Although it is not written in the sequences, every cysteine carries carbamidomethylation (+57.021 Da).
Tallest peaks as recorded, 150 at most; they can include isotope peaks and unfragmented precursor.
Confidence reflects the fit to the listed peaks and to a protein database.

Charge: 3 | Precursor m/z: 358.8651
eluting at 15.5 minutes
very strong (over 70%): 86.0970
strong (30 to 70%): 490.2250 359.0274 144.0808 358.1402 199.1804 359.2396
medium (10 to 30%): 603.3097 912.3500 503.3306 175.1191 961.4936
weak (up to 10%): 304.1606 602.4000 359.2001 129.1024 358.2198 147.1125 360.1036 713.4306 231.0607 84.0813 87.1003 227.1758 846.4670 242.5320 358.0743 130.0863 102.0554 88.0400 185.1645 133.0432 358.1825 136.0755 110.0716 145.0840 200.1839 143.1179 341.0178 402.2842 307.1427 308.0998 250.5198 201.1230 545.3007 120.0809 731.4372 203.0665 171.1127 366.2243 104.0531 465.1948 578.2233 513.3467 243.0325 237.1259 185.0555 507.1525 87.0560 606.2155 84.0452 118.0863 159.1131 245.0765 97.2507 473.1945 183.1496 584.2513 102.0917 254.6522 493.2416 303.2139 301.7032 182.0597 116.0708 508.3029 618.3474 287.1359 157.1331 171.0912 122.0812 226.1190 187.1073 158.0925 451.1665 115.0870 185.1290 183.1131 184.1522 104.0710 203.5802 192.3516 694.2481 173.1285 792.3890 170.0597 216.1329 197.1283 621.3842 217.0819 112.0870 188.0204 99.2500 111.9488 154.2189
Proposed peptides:
* IDDEVTVKR [0.99]
Formula: C45H79N13O17
Theoretical neutral mass: 1073.5717 Da
Share of listed intensity explained: 31%
Backbone bonds with an ion: 8 of 8
Observed mass: 1073.573 Da
Peak assignments: 84.0452 imm E-H2O, 84.0813 imm K-NH3, 86.0970 imm L/I, 87.1003 imm L/I 13C, 88.0400 imm D, 102.0554 imm E, 112.0870 imm R-NH3, 158.0925 y(1)-NH3, 175.1191 y(1), 201.1230 a(2), 301.7032 y(5) 2+, 303.2139 y(2), 360.1036 internal DDE, 366.2243 y(6) 2+, 402.2842 y(3), 473.1945 b(4), 503.3306 y(4), 602.4000 y(5), 713.4306 y(6)-H2O, 731.4372 y(6), 846.4670 y(7), 961.4936 y(8)

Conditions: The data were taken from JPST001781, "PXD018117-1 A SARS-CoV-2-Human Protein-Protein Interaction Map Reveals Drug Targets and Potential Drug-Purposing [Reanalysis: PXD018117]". Tagged SARS-CoV-2 proteins expressed in human cells, affinity purified with interacting host proteins, digested and analysed by LC-MS/MS on a Q Exactive Plus; results processed with MaxQuant. Digestion was done with trypsin. Tandem mass spectra were obtained on Q Exactive Plus.